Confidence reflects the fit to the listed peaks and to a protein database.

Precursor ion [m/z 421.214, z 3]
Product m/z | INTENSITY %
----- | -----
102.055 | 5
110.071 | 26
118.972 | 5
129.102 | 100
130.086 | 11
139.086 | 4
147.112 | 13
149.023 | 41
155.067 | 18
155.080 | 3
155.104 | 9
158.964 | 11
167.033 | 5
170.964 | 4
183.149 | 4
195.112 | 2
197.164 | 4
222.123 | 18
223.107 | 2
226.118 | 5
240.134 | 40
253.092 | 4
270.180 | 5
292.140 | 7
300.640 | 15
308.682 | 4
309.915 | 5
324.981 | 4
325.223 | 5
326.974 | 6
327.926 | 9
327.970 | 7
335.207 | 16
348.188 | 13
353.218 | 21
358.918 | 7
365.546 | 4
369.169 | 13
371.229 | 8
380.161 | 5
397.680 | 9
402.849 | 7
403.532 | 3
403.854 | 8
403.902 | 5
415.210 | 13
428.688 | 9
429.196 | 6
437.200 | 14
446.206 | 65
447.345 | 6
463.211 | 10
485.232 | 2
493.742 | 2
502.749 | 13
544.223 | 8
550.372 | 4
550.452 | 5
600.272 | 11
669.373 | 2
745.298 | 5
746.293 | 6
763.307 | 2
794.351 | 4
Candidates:
- EKLPGHHDSNK, probability 99%
Chemical formula: C53H84N18O18
Calculated mass: 1260.6211 Da
Intensity explained: 62%
Bond coverage: 8 of 10
Source protein: Dehydrin Xero 1 (XERO1, P25863)
Residues: 82-92
Observed mass: 1260.620 Da
Residues whose order the peaks leave open: E1-K2, S9-N10
Fragment assignments: y1 147.112 | y3 348.188 | y4 463.211 | y5 600.272 | y5²⁺ 300.640 | y6²⁺ 369.169 | y7 794.351 | y7²⁺ 397.680 | y8²⁺ 446.206 | y9²⁺ 502.749 | b3 371.229 | y1-H2O 129.102 | y1-NH3 130.086 | y4-H2O²⁺ 223.107 | y8-H2O²⁺ 437.200 | y9-H2O²⁺ 493.742 | b2-H2O 240.134 | b3-H2O 353.218 | a1 102.055 | precursor-H2O³⁺ 415.210 | internal PG 155.080 | internal HD 253.092 | internal PGH 292.140 | internal PGHH 429.196 | internal PGHHD 544.223 | H immonium 110.071

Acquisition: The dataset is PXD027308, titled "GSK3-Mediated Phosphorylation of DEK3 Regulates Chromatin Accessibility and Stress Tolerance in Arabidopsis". The sample was prepared from Arabidopsis thaliana. For digestion, trypsin was used. Mass spectrometer Q Exactive, fragmentation HCD.